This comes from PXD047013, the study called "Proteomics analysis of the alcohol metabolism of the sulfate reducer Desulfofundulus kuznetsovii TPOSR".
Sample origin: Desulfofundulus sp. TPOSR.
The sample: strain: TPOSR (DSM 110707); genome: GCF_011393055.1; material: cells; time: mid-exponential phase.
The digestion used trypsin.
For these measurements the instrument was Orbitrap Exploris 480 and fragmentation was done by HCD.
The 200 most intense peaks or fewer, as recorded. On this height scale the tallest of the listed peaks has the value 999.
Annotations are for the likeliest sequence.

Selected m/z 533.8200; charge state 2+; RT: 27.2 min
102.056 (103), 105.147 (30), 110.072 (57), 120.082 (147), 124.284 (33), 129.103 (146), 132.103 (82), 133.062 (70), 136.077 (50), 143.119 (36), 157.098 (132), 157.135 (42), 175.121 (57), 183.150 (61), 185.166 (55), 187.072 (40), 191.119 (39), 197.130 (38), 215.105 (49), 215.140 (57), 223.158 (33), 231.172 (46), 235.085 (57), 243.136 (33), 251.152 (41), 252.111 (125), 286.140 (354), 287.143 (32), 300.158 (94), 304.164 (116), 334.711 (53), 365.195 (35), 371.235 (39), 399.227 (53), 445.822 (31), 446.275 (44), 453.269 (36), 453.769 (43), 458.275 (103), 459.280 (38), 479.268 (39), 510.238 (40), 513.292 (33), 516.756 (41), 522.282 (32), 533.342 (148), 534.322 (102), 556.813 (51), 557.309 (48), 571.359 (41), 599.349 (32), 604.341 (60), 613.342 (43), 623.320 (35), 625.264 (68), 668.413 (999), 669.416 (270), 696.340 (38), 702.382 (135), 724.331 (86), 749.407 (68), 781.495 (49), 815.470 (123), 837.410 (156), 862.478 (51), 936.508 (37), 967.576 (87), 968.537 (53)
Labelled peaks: 102.056 -> immonium E, 129.103 -> a2, 157.098 -> b2, 175.121 -> y1, 187.072 -> internal-GE, 215.140 -> internal-EL-CO, 243.136 -> internal-EL, 286.140 -> b3, 287.143 -> b3 iso1, 300.158 -> internal-GEL, 334.711 -> y6++, 399.227 -> b4, 458.275 -> y4, 459.280 -> y4 iso1, 571.359 -> y5, 668.413 -> y6, 669.416 -> y6 iso1, 781.495 -> y7
Possible peptides: {"VGELPLPSVR": "99%"}
Formula: C48H83N13O14 | Precursor mass error: +6.7 ppm | Intensity explained: 47% | Bonds covered: 6 of 9 | Protein: Replication restart protein PriA (priA, A0A1M6BQB5) | Location: 382-391 | Order taken from the database: V1-G2, P7-V9